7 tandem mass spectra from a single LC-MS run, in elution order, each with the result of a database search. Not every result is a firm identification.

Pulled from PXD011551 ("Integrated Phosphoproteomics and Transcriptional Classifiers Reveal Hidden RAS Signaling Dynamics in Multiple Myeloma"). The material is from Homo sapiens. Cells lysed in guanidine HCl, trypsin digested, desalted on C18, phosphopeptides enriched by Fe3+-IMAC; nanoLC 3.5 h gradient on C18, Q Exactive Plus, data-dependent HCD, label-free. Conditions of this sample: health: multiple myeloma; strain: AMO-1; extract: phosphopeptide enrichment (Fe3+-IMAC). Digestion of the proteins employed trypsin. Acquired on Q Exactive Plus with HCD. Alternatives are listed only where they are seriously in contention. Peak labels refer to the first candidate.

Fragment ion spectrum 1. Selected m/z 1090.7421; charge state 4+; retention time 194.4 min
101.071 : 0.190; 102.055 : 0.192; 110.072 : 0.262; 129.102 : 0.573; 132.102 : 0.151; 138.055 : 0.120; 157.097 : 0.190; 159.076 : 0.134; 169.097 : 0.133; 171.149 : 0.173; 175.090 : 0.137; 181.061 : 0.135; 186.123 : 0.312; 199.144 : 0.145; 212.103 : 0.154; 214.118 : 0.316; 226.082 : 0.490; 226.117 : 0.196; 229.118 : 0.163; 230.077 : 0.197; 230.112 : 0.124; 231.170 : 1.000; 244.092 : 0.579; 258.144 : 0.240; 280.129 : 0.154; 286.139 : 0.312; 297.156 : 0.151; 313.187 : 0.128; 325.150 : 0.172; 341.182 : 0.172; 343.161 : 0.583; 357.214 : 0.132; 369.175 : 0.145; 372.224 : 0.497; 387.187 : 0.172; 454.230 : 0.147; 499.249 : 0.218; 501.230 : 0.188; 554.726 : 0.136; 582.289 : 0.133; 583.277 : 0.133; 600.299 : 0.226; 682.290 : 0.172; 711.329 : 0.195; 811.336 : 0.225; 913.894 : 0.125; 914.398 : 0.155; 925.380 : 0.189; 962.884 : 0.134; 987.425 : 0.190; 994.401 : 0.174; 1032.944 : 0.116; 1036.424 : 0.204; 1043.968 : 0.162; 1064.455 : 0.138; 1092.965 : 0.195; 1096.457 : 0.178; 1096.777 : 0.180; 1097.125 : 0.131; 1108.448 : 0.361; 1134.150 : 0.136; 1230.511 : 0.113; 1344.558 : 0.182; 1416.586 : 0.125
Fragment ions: imm Q = 101.071, imm E = 102.055, imm H = 110.072, y_1 = 132.102, y_2 = 231.170, a_3 = 258.144, b_3 = 286.139, int(NVV) = 313.187, int(DNI) = 343.161, int(IGSE) = 387.187, int(NPLE) = 454.230, b_10-H3PO4++ = 554.726, int(PLENQ) = 582.289, b_6 = 682.290, b_7 = 811.336, b_16-H3PO4++ = 913.894, b_16-H3PO4++ M+1 = 914.398, b_8 = 925.380, b_16++ = 962.884, b_17-H3PO4++ = 987.425, b_9-H3PO4 = 994.401, b_17++ = 1036.424, b_18-H3PO4++ = 1043.968, b_18++ = 1092.965, b_28+++ = 1096.457, b_10-H3PO4 = 1108.448, b_29+++ = 1134.150, b_12 = 1416.586
Leading candidate: IGDVC(cam)HENS(ph)NPLENQHFIGSEDNDQKDNIQTGVENVVL with an M+2 precursor
Confidence: 75%
Neutral mass: 4358.939 Da (M+2 peak)

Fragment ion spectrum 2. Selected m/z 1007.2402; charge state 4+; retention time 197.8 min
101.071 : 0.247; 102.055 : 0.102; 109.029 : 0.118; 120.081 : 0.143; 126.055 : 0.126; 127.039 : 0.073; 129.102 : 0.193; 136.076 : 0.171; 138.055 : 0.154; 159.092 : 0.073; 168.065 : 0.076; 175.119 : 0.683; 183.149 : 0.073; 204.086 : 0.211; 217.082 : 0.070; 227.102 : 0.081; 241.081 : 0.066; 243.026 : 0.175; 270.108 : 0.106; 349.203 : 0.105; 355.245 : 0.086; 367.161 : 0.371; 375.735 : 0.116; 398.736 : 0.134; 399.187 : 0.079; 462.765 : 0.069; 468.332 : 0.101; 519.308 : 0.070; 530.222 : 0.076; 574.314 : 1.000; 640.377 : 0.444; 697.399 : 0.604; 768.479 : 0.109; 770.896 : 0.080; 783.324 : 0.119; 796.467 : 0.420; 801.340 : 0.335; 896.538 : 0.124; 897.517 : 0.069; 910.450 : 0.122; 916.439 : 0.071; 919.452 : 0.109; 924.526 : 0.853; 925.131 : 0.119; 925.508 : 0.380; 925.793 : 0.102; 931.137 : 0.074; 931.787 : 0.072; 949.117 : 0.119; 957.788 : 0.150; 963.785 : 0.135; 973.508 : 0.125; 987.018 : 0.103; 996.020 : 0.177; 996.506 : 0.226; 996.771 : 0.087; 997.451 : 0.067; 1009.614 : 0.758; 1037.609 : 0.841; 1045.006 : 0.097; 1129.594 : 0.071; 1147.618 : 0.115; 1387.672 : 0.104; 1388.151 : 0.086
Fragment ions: imm Q = 101.071, b_2-NH3++ = 120.081, imm Y = 136.076, y_1 = 175.119, int(PGD) = 270.108, b_7++ = 349.203, b_3 = 355.245, int(PPGD) = 367.161, b_8++ = 398.736, b_9++ = 462.765, b_4 = 468.332, b_10++ = 519.308, int(PPGDY) = 530.222, y_10++ = 574.314, b_6 = 640.377, b_7 = 697.399, b_8 = 796.467, b_9 = 924.526, y_19-H3PO4++ = 996.020, b_20-H3PO4++ = 996.506, a_10 = 1009.614, b_10 = 1037.609, y_19++ = 1045.006, y_10 = 1147.618
Leading candidate: RVVLGDGVQLPPGDYSTT(ph)PGGTLFSTT(ph)PGGTRIIYDR with an M+2 precursor
Confidence: 20%
Other candidates: RVVLGDGVQLPPGDYSTT(ph)PGGTLFS(ph)TTPGGTRIIYDR with an M+2 precursor (15%); RVVLGDGVQLPPGDYS(ph)TTPGGTLFSTT(ph)PGGTRIIYDR with an M+2 precursor (10%); RVVLGDGVQLPPGDYS(ph)TTPGGTLFS(ph)TTPGGTRIIYDR with an M+2 precursor (10%)
The fragments leave the site open.
Neutral mass: 4024.932 Da (M+2 peak)

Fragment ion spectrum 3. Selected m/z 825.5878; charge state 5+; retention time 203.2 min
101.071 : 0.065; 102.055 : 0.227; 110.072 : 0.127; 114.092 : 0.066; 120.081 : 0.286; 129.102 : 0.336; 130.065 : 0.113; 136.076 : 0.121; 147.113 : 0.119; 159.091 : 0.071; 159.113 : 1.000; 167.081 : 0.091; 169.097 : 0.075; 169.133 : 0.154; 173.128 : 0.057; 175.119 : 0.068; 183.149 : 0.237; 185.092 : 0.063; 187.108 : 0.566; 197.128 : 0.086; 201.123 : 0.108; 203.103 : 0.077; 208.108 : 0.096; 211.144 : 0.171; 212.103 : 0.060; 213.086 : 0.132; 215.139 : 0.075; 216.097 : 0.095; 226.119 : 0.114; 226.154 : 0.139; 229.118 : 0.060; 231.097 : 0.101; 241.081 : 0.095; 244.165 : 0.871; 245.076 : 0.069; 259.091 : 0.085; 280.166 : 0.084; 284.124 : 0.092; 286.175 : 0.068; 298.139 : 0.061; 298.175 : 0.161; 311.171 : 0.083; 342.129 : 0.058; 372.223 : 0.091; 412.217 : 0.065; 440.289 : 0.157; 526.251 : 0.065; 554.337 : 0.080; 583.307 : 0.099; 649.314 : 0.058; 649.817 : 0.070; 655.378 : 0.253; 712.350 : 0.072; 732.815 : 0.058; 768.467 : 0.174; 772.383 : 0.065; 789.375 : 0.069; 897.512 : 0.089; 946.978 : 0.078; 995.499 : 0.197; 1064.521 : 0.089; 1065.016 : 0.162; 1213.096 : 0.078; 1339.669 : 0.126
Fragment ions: imm E = 102.055, imm H = 110.072, imm F = 120.081, y_1-H2O = 129.102, y_1 = 147.113, a_2 = 159.113, int(SP-H2O) = 167.081, b_2-H2O = 169.097, int(VP-CO) = 169.133, int(LS-CO) = 173.128, int(PL-CO) = 183.149, int(SP) = 185.092, b_2 = 187.108, int(VP) = 197.128, int(LS) = 201.123, int(ET-CO) = 203.103, int(PL) = 211.144, int(NP) = 212.103, int(PD) = 213.086, int(IT) = 215.139, int(TN) = 216.097, y_2-H2O = 226.154, int(DL) = 229.118, int(ET) = 231.097, y_2 = 244.165, int(DE) = 245.076, int(PLS-H2O) = 280.166, b_3 = 286.175, int(PLS) = 298.175, int(NPV) = 311.171, int(PDE) = 342.129, int(TNPV) = 412.217, y_4 = 440.289, y_5 = 554.337, b_6-H3PO4 = 583.307, b_13-H3PO4++ = 649.314, b_13-H3PO4++ M+1 = 649.817, y_6 = 655.378, b_7-H3PO4 = 712.350, b_14-H3PO4++ = 732.815, y_7 = 768.467, y_8 = 897.512, y_17++ = 946.978, y_18++ = 995.499, y_12 = 1339.669
Leading candidate: SVVS(ph)DLEADDVKGS(ph)VPLSSSPPATHFPDETEITNPVPK with an M+2 precursor
Confidence: 35%
Other candidates: SVVS(ph)DLEADDVKGSVPLSSS(ph)PPATHFPDETEITNPVPK with an M+2 precursor (20%); SVVSDLEADDVKGS(ph)VPLSSS(ph)PPATHFPDETEITNPVPK with an M+2 precursor (5%); SVVS(ph)DLEADDVKGSVPLS(ph)SSPPATHFPDETEITNPVPK with an M+2 precursor (5%)
The fragments leave the site open.
Neutral mass: 4122.903 Da (M+2 peak)

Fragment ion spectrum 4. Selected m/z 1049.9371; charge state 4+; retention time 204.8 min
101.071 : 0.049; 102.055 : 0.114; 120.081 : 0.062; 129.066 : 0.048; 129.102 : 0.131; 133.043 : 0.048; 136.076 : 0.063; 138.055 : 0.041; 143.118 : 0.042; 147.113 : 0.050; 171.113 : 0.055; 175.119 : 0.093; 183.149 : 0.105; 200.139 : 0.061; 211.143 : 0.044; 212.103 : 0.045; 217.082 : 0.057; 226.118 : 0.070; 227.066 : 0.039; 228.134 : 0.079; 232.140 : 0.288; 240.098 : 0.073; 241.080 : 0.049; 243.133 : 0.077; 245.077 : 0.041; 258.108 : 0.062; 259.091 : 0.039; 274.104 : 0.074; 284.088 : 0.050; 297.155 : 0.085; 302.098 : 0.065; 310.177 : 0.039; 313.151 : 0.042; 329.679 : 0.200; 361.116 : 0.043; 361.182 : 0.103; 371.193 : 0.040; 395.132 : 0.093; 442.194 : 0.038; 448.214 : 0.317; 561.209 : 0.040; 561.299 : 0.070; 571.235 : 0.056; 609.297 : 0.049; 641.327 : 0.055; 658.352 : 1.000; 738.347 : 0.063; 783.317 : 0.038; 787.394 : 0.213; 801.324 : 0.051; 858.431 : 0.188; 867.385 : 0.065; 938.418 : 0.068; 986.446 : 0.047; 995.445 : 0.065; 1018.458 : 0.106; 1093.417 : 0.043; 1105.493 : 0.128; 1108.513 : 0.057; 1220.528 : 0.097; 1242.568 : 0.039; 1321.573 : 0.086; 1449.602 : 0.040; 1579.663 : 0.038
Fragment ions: imm Q = 101.071, imm E = 102.055, int(AG) = 129.066, imm C(cam) = 133.043, int(GL-CO) = 143.118, int(GL) = 171.113, y_1 = 175.119, int(PL-CO) = 183.149, a_2 = 200.139, int(PL) = 211.143, int(DT) = 217.082, int(ED-H2O) = 227.066, b_2 = 228.134, y_2 = 232.140, int(QE-H2O) = 240.098, int(EE-H2O) = 241.080, int(LE) = 243.133, int(ED) = 245.077, int(QE) = 258.108, int(EE) = 259.091, int(SEG) = 274.104, int(EDG-H2O) = 284.088, b_3-H3PO4 = 297.155, int(EDG) = 302.098, int(PSQ) = 313.151, y_6++ = 329.679, int(C(cam)AE) = 361.116, y_3 = 361.182, int(LEQ) = 371.193, b_3 = 395.132, int(PSQE) = 442.194, y_4 = 448.214, b_5-H2O = 561.209, y_5 = 561.299, int(PSQEE) = 571.235, b_6-H3PO4 = 609.297, y_6-NH3 = 641.327, y_6 = 658.352, b_7-H3PO4 = 738.347, y_7 = 787.394, y_8 = 858.431, b_8-H3PO4 = 867.385, b_9-H3PO4 = 938.418, b_10-H3PO4 = 995.445, y_9 = 1018.458, b_10 = 1093.417, y_10 = 1105.493, y_11 = 1220.528, y_12 = 1321.573
Leading candidate: NLS(ph)PSQEEAGLEDGVS(ph)GEISDTELEQTDSC(cam)AEPLSEGR with an M+1 precursor
Confidence: 40%
Other candidates: NLS(ph)PSQEEAGLEDGVSGEIS(ph)DTELEQTDSC(cam)AEPLSEGR with an M+1 precursor (35%); NLS(ph)PSQEEAGLEDGVSGEISDT(ph)ELEQTDSC(cam)AEPLSEGR with an M+1 precursor (15%)
The fragments leave the site open.
Neutral mass: 4195.719 Da (M+1 peak)

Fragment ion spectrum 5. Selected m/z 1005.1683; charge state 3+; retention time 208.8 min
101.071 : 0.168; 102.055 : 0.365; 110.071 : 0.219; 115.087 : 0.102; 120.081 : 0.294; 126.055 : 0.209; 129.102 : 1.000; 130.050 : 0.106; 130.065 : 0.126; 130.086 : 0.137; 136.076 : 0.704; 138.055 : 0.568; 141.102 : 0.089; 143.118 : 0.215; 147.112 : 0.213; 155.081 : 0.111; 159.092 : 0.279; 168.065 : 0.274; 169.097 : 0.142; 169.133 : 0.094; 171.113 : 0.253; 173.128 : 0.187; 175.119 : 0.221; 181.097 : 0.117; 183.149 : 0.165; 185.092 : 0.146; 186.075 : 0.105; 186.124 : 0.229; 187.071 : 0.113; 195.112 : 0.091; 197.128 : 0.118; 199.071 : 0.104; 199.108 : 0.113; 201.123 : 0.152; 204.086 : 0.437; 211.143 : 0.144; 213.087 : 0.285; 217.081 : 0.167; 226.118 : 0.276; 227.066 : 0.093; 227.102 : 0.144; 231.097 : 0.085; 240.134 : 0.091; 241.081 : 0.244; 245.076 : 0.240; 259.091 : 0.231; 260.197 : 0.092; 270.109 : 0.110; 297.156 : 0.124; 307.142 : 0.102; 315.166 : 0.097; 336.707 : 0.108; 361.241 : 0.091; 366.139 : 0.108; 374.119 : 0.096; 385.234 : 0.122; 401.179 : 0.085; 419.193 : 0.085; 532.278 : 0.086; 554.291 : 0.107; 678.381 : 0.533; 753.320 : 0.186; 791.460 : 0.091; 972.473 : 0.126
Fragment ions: imm Q = 101.071, imm E = 102.055, imm F = 120.081, y_1-H2O = 129.102, y_1-NH3 = 130.086, imm Y = 136.076, a_2 = 143.118, y_1 = 147.112, imm W = 159.092, b_2 = 171.113, y_2 = 260.197, int(GPD) = 270.109, int(EGK-H2O) = 297.156, int(EGK) = 315.166, y_3 = 361.241, int(PGYT) = 419.193, int(PGYTL) = 532.278, b_6-H3PO4 = 554.291, y_6 = 678.381, y_7 = 791.460
Leading candidate: GLEGKS(ph)PDTGPDWLKQFDAVLPGYTLK with an M+1 precursor
Confidence: 75%
Neutral mass: 3012.483 Da (M+1 peak)

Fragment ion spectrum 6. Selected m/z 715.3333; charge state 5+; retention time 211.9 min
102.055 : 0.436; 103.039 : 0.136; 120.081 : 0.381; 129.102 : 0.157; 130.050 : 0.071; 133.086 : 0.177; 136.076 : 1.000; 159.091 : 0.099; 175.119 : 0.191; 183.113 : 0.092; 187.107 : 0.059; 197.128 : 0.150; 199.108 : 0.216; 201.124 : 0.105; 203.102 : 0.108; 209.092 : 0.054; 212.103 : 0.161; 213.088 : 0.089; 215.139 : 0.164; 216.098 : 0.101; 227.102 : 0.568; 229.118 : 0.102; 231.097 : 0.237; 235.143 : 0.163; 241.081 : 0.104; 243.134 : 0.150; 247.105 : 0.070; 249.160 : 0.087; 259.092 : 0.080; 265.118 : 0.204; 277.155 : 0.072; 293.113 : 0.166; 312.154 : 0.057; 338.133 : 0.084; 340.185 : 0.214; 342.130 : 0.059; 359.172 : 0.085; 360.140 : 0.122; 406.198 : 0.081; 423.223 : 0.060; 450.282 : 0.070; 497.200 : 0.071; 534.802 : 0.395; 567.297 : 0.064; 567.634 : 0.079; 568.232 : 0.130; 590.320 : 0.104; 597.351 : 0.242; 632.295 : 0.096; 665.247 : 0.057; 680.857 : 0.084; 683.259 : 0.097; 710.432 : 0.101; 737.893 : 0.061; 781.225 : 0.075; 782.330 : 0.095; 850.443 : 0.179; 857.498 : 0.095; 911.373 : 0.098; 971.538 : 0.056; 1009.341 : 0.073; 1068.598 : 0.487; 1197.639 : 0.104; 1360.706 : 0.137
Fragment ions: imm E = 102.055, imm F = 120.081, imm Y = 136.076, y_1 = 175.119, int(VT-H2O) = 183.113, int(EP-CO) = 199.108, int(VT) = 201.124, int(TE-CO) = 203.102, int(EP-H2O) = 209.092, int(PN) = 212.103, int(TE-H2O) = 213.088, int(EI-CO) = 215.139, int(EP) = 227.102, int(VE) = 229.118, int(TE) = 231.097, int(EE-H2O) = 241.081, int(EI) = 243.134, int(IY-CO) = 249.160, int(EE) = 259.092, int(EY-CO) = 265.118, int(IY) = 277.155, int(EY) = 293.113, int(PEI) = 340.185, int(TEE-H2O) = 342.130, int(PNF) = 359.172, int(TEE) = 360.140, int(IEY) = 406.198, y_3 = 450.282, b_6-H3PO4 = 497.200, y_8++ = 534.802, y_13+++ = 567.297, y_13+++ M+1 = 567.634, b_7-H3PO4 = 568.232, y_9-H2O++ = 590.320, y_4 = 597.351, int(PEIYE) = 632.295, y_10++ = 680.857, b_8-H3PO4 = 683.259, y_5 = 710.432, b_9-H3PO4 = 782.330, y_13++ = 850.443, y_6 = 857.498, b_10-H3PO4 = 911.373, y_7 = 971.538, b_10 = 1009.341, y_8 = 1068.598, y_9 = 1197.639, y_10 = 1360.706
Leading candidate: GSDS(ph)PAADVEIEYVTEEPEIYEPNFIFFKR with an M+1 precursor
Confidence: 85%
Other candidates: GS(ph)DSPAADVEIEYVTEEPEIYEPNFIFFKR with an M+1 precursor (15%)
The fragments leave the site open.
Bonds covered: 11 of 29 | Neutral mass: 3571.630 Da (M+1 peak)

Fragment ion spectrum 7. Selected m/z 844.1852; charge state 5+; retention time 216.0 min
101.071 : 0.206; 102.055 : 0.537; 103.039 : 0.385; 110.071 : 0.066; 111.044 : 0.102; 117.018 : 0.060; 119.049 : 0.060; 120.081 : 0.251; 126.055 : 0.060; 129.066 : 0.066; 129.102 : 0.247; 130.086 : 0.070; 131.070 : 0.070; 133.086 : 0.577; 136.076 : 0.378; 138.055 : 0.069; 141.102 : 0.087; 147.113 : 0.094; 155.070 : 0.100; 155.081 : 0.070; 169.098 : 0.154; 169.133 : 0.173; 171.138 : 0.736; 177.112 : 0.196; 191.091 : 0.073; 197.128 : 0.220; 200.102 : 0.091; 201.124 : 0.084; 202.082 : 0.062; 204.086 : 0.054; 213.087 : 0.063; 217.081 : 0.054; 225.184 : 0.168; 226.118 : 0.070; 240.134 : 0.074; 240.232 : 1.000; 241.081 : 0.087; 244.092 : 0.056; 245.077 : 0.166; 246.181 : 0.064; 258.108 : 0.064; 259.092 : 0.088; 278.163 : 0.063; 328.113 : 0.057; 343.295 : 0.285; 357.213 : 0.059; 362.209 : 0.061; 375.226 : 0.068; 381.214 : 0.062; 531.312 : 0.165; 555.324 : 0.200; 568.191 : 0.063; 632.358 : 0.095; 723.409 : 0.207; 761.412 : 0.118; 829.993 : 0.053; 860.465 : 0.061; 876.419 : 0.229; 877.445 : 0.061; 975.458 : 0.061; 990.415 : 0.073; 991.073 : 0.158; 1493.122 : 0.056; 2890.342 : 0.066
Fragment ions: imm Q = 101.071, imm E = 102.055, imm F = 120.081, y_1-H2O = 129.102, y_1-NH3 = 130.086, y_1 = 147.113, y_2 = 246.181, y_3-H2O = 357.213, y_3 = 375.226, y_5 = 531.312, y_6 = 632.358, y_7 = 761.412, y_8 = 876.419
Leading candidate: FKVQGEAVS(ph)NIQENTQTPTVQEESEEEEVDETGVEVK with an M+1 precursor
Confidence: 25%
Other candidates: FKVQGEAVSNIQENTQT(ph)PTVQEESEEEEVDETGVEVK with an M+1 precursor (5%); FKVQ(deam)GEAVS(ph)NIQENTQTPTVQEESEEEEVDETGVEVK (5%); FKVQGEAVS(ph)NIQEN(deam)TQTPTVQEESEEEEVDETGVEVK (5%)
Neutral mass: 4215.890 Da (M+1 peak)